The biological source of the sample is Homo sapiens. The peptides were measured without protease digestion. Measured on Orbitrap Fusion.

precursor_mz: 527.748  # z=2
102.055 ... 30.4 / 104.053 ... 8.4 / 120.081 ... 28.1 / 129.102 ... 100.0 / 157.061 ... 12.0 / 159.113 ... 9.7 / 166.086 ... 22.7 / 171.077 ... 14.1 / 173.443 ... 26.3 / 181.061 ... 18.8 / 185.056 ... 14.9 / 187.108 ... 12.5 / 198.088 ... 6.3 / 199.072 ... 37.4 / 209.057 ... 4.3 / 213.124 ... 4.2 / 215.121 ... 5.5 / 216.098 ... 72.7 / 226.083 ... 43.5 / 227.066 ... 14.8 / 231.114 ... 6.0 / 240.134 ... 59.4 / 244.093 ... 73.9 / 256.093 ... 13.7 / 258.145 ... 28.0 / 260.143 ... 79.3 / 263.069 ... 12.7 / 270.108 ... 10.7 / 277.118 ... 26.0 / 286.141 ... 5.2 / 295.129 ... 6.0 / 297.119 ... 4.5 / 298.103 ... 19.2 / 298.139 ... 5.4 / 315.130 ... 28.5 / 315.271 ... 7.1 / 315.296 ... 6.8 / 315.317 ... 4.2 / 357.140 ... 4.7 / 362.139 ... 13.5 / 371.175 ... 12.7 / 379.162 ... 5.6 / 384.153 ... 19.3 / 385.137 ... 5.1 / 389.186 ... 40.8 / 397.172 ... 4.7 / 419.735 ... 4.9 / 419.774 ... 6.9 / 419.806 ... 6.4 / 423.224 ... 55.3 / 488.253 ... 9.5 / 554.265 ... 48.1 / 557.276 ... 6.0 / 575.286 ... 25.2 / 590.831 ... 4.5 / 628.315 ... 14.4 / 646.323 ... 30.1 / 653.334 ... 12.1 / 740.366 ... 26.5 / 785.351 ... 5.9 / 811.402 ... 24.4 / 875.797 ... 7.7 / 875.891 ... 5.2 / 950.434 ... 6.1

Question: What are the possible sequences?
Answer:
#1 NEASVMKEF	almost certain

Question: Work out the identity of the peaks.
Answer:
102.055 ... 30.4 imm. E / 104.053 ... 8.4 imm. M / 120.081 ... 28.1 imm. F / 129.102 ... 100.0 none / 157.061 ... 12.0 none / 159.113 ... 9.7 internal SV-CO / 166.086 ... 22.7 y1 / 171.077 ... 14.1 none / 173.443 ... 26.3 none / 181.061 ... 18.8 none / 185.056 ... 14.9 none / 187.108 ... 12.5 internal SV / 198.088 ... 6.3 none / 199.072 ... 37.4 none / 209.057 ... 4.3 none / 213.124 ... 4.2 none / 215.121 ... 5.5 none / 216.098 ... 72.7 a2 / 226.083 ... 43.5 b2-H2O / 227.066 ... 14.8 b2-NH3 / 231.114 ... 6.0 internal VM / 240.134 ... 59.4 internal KE-H2O / 244.093 ... 73.9 b2 / 256.093 ... 13.7 none / 258.145 ... 28.0 internal KE / 260.143 ... 79.3 internal MK / 263.069 ... 12.7 none / 270.108 ... 10.7 none / 277.118 ... 26.0 y2-H2O / 286.141 ... 5.2 none / 295.129 ... 6.0 y2 / 297.119 ... 4.5 b3-H2O / 298.103 ... 19.2 b3-NH3 / 298.139 ... 5.4 none / 315.130 ... 28.5 b3 / 315.271 ... 7.1 none / 315.296 ... 6.8 none / 315.317 ... 4.2 none / 357.140 ... 4.7 none / 362.139 ... 13.5 none / 371.175 ... 12.7 internal MKE-H2O / 379.162 ... 5.6 none / 384.153 ... 19.3 b4-H2O / 385.137 ... 5.1 b4-NH3 / 389.186 ... 40.8 internal MKE / 397.172 ... 4.7 none / 419.735 ... 4.9 none / 419.774 ... 6.9 none / 419.806 ... 6.4 none / 423.224 ... 55.3 y3 / 488.253 ... 9.5 internal VMKE / 554.265 ... 48.1 y4 / 557.276 ... 6.0 none / 575.286 ... 25.2 none / 590.831 ... 4.5 none / 628.315 ... 14.4 none / 646.323 ... 30.1 none / 653.334 ... 12.1 y5 / 740.366 ... 26.5 y6 / 785.351 ... 5.9 none / 811.402 ... 24.4 y7 / 875.797 ... 7.7 none / 875.891 ... 5.2 none / 950.434 ... 6.1 none

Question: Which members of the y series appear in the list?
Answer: y1, y2, y3, y4, y5, y6 and y7.

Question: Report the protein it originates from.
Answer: Insulin-like growth factor 1 receptor (IGF1R, P08069), residues 1049 to 1057.